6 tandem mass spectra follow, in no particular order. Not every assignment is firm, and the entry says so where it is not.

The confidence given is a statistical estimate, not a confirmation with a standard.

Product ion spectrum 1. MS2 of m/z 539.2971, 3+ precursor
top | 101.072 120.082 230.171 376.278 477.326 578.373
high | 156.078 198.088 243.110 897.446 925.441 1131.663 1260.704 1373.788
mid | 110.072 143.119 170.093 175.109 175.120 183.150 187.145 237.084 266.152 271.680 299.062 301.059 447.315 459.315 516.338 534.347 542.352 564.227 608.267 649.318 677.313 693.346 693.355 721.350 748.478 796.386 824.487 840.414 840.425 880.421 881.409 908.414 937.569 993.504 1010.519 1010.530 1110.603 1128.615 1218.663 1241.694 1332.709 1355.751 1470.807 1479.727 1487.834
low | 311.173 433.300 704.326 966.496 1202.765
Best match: not identified

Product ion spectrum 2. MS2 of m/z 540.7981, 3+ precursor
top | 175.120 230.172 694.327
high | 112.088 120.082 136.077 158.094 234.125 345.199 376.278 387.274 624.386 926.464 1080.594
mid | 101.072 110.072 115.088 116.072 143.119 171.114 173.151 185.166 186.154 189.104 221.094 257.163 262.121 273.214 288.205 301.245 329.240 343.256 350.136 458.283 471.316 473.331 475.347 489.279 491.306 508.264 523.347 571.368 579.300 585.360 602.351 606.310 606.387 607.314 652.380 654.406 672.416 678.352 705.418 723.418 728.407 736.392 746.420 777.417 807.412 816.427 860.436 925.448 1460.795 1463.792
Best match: unidentified

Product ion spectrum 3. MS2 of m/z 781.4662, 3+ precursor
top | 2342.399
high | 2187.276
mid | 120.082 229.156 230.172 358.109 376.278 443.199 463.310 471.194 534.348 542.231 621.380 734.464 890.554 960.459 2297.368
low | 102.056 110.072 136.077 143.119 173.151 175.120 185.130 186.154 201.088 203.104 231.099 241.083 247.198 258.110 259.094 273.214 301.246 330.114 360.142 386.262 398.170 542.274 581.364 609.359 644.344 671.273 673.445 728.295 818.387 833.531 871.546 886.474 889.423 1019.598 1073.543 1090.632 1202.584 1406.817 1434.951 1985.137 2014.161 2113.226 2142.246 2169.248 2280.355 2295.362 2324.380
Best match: unidentified

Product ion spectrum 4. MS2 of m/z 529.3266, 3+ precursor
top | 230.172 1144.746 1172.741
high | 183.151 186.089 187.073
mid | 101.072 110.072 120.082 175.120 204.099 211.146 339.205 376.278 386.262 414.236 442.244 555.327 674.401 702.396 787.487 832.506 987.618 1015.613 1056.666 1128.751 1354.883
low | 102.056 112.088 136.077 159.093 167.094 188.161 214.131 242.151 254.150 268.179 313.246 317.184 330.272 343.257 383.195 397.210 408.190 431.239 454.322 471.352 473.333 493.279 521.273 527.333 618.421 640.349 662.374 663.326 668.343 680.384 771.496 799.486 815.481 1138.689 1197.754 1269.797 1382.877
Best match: none found

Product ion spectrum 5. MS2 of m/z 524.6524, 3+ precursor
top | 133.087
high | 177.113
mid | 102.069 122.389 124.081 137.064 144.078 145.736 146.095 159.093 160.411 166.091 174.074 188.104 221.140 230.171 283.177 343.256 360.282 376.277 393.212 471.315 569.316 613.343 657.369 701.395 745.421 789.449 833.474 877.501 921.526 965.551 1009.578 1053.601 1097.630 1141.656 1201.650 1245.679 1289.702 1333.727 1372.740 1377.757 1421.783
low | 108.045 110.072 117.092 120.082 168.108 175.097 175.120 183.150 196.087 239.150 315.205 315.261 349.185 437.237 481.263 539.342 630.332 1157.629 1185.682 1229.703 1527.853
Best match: not identified

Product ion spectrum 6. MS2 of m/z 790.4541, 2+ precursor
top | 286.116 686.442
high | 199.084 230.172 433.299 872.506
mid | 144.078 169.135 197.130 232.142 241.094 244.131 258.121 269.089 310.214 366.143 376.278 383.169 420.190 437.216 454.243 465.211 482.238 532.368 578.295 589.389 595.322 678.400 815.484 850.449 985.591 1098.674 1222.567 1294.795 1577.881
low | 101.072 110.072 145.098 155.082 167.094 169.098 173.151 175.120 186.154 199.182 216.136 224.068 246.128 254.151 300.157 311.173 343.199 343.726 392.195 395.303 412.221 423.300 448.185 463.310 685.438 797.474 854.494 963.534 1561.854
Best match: no confident match

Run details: Taxon: Cupriavidus necator H16. Enzyme: trypsin. Acquisition was done on Q Exactive. Where isotope peaks gave a fragment's charge, it was converted to its singly charged m/z.